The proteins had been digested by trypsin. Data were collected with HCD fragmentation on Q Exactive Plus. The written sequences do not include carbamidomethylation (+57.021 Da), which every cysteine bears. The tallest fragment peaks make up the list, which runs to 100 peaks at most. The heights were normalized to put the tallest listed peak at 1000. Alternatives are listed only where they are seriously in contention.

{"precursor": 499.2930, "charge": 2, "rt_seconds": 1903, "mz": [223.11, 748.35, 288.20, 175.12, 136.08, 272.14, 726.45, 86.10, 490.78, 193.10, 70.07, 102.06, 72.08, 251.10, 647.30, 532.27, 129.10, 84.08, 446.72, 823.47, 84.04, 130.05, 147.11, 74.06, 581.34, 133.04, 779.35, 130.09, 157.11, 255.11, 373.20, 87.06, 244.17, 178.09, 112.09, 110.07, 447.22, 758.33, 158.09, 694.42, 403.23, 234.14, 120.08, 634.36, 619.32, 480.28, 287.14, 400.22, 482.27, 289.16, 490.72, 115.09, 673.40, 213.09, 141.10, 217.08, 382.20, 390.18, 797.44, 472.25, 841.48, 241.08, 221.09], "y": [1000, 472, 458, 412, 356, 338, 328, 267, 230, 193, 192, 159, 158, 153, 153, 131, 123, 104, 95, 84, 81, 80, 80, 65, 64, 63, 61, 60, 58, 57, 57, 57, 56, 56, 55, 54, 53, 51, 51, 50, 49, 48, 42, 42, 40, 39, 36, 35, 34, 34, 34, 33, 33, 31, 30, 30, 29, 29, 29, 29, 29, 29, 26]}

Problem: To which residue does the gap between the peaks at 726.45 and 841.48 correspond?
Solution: The peaks are 115.03 apart, matching aspartate (D) with residue mass 115.03.

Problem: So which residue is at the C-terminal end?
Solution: R, that is, arginine.

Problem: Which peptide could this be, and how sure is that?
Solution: RDPLVIER (0.99)

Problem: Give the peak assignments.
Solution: y1 175.12, b2 272.14, y6 726.45, imm L/I 86.10, prec-17(2+) 490.78, imm P 70.07, imm E 102.06, imm V 72.08, b7 823.47, imm E-18 84.04, b5 581.34, y1-18 157.11, b2-17 255.11, imm R-17 112.09, y1-17 158.09, b6 694.42, b7-18(2+) 403.23, y2-17 287.14, y3-17 400.22, b4 482.27, y7 841.48